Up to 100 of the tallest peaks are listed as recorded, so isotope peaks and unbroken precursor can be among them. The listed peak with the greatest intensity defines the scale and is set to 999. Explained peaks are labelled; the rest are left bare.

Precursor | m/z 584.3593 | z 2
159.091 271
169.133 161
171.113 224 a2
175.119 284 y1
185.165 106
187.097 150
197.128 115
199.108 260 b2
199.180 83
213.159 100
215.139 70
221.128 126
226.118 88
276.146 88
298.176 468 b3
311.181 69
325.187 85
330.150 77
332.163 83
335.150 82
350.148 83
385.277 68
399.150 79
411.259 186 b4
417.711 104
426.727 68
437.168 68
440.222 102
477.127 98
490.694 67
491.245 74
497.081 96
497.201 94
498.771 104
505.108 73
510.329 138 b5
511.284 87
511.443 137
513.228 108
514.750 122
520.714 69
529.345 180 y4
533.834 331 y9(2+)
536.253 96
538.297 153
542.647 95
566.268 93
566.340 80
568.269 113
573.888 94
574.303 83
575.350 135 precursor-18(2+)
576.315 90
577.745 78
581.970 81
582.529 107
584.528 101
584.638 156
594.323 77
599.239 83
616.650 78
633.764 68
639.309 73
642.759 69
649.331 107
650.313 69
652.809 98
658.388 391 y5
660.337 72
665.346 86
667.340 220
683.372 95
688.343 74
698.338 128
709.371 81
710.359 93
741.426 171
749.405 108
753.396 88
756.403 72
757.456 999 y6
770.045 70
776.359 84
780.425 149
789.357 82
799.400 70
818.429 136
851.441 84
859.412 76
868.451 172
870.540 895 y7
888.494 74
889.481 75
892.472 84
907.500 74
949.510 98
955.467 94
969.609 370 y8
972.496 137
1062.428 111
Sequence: TPVLVEQILR (99%)
PTMs: none
Monoisotopic mass: 1166.7023 Da
Mass error: +1.5 ppm
Share of listed intensity explained: 36%
Bond coverage: 7 of 9
Measured neutral mass: 1166.704 Da
Order taken from the database: Q7-L9

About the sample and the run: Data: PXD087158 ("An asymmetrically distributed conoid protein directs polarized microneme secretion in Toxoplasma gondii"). Source species: Toxoplasma gondii ME49. Conditions of this sample: extract: streptavidin enrichment of biotinylated proteins, in-gel tryptic digest. The sample was digested using trypsin.